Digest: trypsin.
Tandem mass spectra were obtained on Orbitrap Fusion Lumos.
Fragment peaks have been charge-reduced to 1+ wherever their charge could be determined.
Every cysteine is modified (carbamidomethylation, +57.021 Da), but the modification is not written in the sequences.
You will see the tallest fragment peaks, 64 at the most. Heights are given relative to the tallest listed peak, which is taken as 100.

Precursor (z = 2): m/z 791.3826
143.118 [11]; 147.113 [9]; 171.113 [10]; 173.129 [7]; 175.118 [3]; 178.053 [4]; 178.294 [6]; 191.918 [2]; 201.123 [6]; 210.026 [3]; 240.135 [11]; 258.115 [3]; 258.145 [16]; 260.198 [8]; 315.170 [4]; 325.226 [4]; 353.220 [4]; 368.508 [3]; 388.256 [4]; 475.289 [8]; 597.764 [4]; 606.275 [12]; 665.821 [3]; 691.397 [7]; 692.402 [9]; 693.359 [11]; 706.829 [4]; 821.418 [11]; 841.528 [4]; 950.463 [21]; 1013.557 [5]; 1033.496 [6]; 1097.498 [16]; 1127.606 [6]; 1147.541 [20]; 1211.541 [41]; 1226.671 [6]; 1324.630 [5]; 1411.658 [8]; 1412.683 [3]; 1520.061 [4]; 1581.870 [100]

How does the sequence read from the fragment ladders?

A neutral mass of 1580.751 Da follows from the precursor at m/z 791.3826 with charge 2+.

y ions, from the C-terminus, starting at water plus a proton (19.018):
y1 147.113: +128.095 = K
y2 260.198: +113.085 = L/I
y3 388.256: +128.058 = Q
y4 475.289: +87.033 = S
y 693.359: +218.070 = a gap, perhaps A + M(+15.99), or M + S
y 821.418: +128.059 = Q
y 950.463: +129.045 = E
y 1097.498: +147.035 = M(+15.99)
y 1211.541: +114.043 = N
y 1324.630: +113.089 = L/I
y 1411.658: +87.028 = S
From the final y ion to the whole peptide (MH+): 170.10 = a gap, perhaps A + V, or G + L/I

The b series is read from the N-terminus and starts from a proton (1.007):
b2 171.113: +170.106 = a gap, perhaps A + V, or G + L/I
b3 258.145: +87.032 = S

Together the steps give <170.106>SLNM[+15.9949]EQ<218.070>SQLK, with each open stretch written as its mass. Mass does not tell L from I, so L stands for either.

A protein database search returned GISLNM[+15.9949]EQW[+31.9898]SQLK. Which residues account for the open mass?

170.106: GI, 170.106 by calculation
218.070: W[+31.9898], 218.069 by calculation
Peptide mass: 1580.750 Da (calculated).

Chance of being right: 90%
Annotation:
a2	143.118
y1	147.113
b2	171.113
internal IS-CO	173.129
internal IS	201.123
b3-H2O	240.135
b3	258.145
y2	260.198
internal SLN	315.170
b4-H2O	353.220
y3	388.256
y4	475.289
y9-NH3²⁺	597.764
y9²⁺	606.275
y5	693.359
y6	821.418
y7	950.463
y8-CH4SO	1033.496
y8	1097.498
y9-CH4SO	1147.541
y9	1211.541
y10	1324.630
y11	1411.658